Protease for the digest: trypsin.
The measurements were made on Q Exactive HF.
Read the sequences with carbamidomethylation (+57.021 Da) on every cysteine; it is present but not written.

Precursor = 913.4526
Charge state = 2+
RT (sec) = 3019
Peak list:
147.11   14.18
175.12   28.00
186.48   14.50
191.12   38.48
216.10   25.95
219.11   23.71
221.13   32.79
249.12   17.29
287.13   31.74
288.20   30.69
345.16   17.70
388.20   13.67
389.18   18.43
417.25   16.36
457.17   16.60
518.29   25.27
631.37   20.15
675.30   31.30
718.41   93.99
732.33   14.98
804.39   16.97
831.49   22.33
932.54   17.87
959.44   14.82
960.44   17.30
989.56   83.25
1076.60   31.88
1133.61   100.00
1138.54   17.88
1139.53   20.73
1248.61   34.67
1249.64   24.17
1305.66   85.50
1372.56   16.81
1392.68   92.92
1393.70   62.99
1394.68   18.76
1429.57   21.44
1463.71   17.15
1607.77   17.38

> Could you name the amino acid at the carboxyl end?
Arginine, i.e. R.

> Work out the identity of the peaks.
175.12 is y1 +R, 288.20 is y2 +L, 417.25 is y3 +E, 518.29 is y4 +T, 631.37 is y5 +L, 718.41 is y6 +S, 831.49 is y7 +I, 932.54 is y8 +T, 989.56 is y9 +G, 1076.60 is y10 +S, 1133.61 is y11 +G, 1305.66 is y13 +GD, 1392.68 is y14 +S, 1463.71 is y15 +A, 1607.77 is y17 +SG, 804.39 is y17++, 219.11 is b2 +AF, 345.16 is b4-H2O, 191.12 is a2, 216.10 is int(SGA)

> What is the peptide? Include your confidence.
AFSGASGDGSGTISLTELR (confident)

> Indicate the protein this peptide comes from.
EF-hand domain-containing protein (CAUS1442_LOCUS6993, A0A7R9WTF2), residues 65 to 83.